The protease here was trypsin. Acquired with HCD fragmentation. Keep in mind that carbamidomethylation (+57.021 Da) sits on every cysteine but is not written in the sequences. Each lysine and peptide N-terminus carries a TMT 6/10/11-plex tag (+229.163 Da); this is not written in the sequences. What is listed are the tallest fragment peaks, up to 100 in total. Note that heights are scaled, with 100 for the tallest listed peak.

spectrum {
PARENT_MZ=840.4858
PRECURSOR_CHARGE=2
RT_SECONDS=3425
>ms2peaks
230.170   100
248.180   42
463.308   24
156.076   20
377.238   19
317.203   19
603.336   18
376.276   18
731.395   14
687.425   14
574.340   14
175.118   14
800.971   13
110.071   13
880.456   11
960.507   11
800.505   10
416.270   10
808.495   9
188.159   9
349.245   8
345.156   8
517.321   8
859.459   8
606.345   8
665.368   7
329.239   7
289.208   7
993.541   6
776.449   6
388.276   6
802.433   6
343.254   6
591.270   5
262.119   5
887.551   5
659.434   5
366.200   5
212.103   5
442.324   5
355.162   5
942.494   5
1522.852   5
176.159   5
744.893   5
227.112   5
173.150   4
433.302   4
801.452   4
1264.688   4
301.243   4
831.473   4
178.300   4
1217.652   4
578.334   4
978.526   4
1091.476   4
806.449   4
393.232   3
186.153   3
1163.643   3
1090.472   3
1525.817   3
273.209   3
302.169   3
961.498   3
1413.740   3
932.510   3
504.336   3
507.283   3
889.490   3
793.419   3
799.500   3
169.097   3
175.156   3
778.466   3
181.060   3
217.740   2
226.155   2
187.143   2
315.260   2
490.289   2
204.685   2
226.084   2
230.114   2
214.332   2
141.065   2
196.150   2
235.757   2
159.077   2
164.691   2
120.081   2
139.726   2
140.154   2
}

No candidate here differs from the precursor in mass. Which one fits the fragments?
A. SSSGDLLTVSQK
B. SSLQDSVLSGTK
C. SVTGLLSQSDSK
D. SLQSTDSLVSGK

C fits best. b and y ions matched: 4 for A, 4 for B, 17 for C and 3 for D.

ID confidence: 99%
Fragment assignments: 230.17 [intact tag], 289.21 [a1], 317.20 [b1], 376.28 [y1], 388.28 [a2], 416.27 [b2], 463.31 [y2], 517.32 [b3], 574.34 [b4], 578.33 [y3], 665.37 [y4], 687.43 [b5], 793.42 [y5], 800.51 [b6], 831.47 [prec-H2O++], 880.46 [y6], 887.55 [b7], 993.54 [y7], 1163.64 [y9], 1217.65 [b10], 1264.69 [y10]